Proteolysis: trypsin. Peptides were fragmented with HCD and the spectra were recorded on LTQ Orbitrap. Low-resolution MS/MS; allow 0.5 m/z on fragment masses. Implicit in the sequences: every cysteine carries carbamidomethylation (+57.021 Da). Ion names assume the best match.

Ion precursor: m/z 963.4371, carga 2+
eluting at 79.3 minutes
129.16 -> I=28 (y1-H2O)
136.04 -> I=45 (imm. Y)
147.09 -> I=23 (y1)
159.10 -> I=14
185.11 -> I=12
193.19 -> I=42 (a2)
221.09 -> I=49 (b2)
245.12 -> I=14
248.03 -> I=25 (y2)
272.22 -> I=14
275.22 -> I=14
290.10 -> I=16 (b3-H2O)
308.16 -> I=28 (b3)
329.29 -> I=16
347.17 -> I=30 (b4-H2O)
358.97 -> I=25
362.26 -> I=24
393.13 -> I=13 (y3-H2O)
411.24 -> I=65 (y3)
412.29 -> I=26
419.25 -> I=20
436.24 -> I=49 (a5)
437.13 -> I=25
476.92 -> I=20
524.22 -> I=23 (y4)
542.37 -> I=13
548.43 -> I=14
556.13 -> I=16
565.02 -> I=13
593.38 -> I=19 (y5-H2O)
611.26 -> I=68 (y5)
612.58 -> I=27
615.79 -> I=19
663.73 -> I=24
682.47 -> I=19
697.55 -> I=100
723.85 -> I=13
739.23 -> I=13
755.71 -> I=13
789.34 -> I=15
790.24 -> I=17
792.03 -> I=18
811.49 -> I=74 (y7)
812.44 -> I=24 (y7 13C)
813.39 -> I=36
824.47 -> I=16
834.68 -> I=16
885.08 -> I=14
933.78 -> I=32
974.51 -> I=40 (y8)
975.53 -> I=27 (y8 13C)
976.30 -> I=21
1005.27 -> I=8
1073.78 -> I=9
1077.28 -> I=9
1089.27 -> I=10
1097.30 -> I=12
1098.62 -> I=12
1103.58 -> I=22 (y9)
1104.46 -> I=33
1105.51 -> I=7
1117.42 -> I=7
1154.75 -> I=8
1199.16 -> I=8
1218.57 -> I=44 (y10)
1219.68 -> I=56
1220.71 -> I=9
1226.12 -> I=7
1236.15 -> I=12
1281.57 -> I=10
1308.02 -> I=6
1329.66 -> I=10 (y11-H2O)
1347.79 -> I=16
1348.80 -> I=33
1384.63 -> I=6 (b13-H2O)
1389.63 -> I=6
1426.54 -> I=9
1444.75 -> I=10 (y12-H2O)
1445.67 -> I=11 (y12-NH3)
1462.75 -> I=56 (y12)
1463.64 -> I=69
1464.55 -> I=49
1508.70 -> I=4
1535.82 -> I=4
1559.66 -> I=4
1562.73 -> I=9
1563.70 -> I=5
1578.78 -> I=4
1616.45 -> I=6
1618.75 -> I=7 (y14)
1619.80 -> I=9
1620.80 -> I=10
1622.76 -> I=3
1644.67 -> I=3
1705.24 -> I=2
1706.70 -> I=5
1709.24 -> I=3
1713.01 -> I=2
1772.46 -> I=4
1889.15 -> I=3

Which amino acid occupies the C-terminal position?
Lysine, i.e. K.

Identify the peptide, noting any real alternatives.
GYSGVDEDEYSISIYTK
Match confidence: very strong

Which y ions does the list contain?
y1, y2, y3, y4, y5, y7, y8, y9, y10, y12 and y14.

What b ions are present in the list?
b2 and b3.

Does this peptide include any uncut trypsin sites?
No.

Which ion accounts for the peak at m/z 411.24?
At m/z 411.24 the ion is y3, which denotes the last 3 residues (YTK), charge 1+.